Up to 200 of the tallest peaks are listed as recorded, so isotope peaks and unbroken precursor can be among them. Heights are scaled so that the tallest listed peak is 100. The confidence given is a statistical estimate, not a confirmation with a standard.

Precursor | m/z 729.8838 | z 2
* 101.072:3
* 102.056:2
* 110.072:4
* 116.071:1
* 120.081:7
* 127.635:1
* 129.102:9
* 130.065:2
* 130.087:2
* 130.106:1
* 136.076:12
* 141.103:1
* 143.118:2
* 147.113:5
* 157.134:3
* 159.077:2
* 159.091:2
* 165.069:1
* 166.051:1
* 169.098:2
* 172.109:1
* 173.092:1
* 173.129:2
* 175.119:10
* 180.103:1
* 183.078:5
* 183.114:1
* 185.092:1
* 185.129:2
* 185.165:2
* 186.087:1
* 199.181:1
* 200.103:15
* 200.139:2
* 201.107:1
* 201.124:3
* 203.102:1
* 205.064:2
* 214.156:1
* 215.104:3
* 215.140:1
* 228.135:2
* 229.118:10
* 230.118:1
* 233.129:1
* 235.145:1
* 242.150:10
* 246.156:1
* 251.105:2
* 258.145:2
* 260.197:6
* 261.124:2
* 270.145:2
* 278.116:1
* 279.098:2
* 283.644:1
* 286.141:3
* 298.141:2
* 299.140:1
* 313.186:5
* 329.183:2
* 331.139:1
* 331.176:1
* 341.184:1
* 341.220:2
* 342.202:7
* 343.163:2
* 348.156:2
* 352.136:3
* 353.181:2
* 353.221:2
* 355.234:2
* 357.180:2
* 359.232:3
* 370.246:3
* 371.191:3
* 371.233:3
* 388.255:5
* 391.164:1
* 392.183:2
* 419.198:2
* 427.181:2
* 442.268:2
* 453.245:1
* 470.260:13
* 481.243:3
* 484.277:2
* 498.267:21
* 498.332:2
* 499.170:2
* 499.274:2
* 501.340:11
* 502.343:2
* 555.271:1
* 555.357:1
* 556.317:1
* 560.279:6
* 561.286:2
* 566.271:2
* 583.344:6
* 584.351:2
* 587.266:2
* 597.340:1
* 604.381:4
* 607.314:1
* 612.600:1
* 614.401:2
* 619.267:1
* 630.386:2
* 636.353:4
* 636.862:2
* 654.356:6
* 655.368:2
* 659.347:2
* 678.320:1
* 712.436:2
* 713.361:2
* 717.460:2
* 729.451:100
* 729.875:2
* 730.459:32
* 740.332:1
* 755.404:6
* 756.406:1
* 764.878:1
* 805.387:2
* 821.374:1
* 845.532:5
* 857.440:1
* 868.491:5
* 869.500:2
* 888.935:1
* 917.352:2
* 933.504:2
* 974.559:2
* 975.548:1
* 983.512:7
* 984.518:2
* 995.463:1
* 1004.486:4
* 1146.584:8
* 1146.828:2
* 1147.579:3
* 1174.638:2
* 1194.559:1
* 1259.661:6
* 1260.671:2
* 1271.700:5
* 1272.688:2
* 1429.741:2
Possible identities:
* AQLYDLTGVPPER (confidence 0.99)
Chemical formula: C65H103N17O21 | Monoisotopic mass: 1457.7514 Da | Mass error: +1.1 ppm | Cleavages seen: 9 of 12
Peak identities:
101.07 → Imm-Q
102.06 → Imm-E
136.08 → Imm-Y
172.11 → a2
175.12 → y1
183.08 → b2-NH3
200.10 → b2
201.11 → b2 M+1
258.15 → internal-TGV
313.19 → b3
392.18 → internal-LYD
481.24 → y4-NH3
498.27 → y4
499.27 → y4 M+1
597.34 → y5
654.36 → y6
755.40 → y7
756.41 → y7 M+1
868.49 → y8
869.50 → y8 M+1
983.51 → y9
984.52 → y9 M+1
1146.58 → y10
1147.58 → y10 M+1
1259.66 → y11
1260.67 → y11 M+1

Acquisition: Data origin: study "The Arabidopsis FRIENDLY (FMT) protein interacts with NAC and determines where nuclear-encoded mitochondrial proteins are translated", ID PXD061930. This one is from Arabidopsis thaliana. Recorded for this sample: material: seedlings; time: 8 days growth, 6 h biotin labelling; medium: liquid medium; extract: streptavidin-purified biotinylated proteins, on-bead trypsin digest. Peptides were produced with trypsin as the protease. Acquisition instrument: Q Exactive Plus.